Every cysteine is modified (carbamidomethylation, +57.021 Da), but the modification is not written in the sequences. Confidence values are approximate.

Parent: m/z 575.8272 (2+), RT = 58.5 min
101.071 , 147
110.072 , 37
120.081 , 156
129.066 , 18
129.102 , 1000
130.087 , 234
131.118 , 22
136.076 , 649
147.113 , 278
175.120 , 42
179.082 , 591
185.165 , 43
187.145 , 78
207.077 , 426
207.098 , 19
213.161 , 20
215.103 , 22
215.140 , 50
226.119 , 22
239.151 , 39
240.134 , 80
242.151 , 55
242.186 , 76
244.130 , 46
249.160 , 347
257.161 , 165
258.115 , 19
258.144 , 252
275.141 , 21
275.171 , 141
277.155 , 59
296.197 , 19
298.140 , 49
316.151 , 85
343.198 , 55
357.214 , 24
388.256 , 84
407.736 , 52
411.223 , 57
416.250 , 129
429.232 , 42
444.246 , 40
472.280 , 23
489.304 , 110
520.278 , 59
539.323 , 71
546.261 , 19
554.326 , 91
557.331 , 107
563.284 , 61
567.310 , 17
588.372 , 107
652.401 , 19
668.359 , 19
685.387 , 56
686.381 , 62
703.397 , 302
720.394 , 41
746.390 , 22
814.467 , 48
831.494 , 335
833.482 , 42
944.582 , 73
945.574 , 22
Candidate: (+43.01)-YLKDVTLQK [99%]
Mods: carbamylation on the N-terminus; Formula: C52H87N13O16; Calculated mass: 1149.6394 Da; Protein: Large ribosomal subunit protein uL22 (RPL17, P18621); Organism: Homo sapiens
Identified fragments:
y1: 147.113
y2: 275.171
y3: 388.256
y4: 489.304
y5: 588.372
y6: 703.397
y7: 831.494
y7²⁺: 416.250
y8: 944.582
b1: 207.077
b4: 563.284
y1-H2O: 129.102
y1-NH3: 130.087
y2-H2O: 257.161
y2-NH3: 258.144
y4-NH3: 472.280
y6-H2O: 685.387
y6-H2O²⁺: 343.198
y7-NH3: 814.467
y7-NH3²⁺: 407.736
b4-NH3: 546.261
a1: 179.082
p-NH3²⁺: 567.310
internal TL-CO: 187.145
internal DV: 215.103
internal TL: 215.140
internal LQ: 242.151
internal LK: 242.186
internal KD: 244.130
internal DVT-H2O: 298.140
internal DVT: 316.151
internal LKD: 357.214
internal DVTL: 429.232
internal KDVT: 444.246
imm(Q): 101.071
imm(Y): 136.076

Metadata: Species sampled: Homo sapiens. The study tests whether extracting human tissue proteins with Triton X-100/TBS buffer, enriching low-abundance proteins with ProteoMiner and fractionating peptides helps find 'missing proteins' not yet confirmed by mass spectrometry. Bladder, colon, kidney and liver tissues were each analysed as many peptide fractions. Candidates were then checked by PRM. Sample conditions: material: colon tissue; method: LC-MS/MS, Q Exactive HF. Protease used: trypsin. The peptide ions were fragmented by HCD.